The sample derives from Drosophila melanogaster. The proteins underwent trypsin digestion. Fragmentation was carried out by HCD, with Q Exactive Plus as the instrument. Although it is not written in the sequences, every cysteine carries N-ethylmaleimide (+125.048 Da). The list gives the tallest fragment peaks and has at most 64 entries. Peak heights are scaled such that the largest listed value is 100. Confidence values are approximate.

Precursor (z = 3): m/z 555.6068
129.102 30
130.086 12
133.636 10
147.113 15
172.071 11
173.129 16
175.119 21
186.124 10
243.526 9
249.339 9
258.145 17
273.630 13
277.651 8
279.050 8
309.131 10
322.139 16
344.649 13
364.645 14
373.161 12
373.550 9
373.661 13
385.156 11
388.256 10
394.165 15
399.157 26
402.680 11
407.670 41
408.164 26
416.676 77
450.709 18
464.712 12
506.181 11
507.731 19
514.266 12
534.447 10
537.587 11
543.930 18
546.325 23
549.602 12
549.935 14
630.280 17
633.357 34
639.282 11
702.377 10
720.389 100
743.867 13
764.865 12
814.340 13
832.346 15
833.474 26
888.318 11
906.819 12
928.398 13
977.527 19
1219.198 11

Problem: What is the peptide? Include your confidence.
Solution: {"NGHQHNGSISSGTLQK": "firm, 99%"}

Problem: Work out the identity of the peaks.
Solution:
y1 147.113
y3 388.256
y5 546.325
y6 633.357
y7 720.389
y8 833.474
y10 977.527
b2 172.071
b3 309.131
b6^2+ 344.649
b7^2+ 373.161
b8 832.346
b8^2+ 416.676
b13^2+ 639.282
y1-H2O 129.102
y1-NH3 130.086
y2-NH3 258.145
y7-H2O 702.377
b7-NH3^2+ 364.645
b8-H2O 814.340
b8-H2O^2+ 407.670
b8-NH3^2+ 408.164
b9-NH3 928.398
b10-H2O^2+ 507.731
b13-H2O^2+ 630.280
parent-H2O^3+ 549.602
parent-NH3^3+ 549.935

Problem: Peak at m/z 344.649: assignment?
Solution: mz=344.649; ion=b6^2+; description=the first 6 residues (NGHQHN), charge 2+

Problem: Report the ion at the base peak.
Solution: The ion observed at m/z 720.389 is y7. It represents the last 7 residues (SSGTLQK), charge 1+.

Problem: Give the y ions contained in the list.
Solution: y1, y3, y5, y6, y7, y8 and y10.

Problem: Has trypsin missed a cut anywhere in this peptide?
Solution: It has none.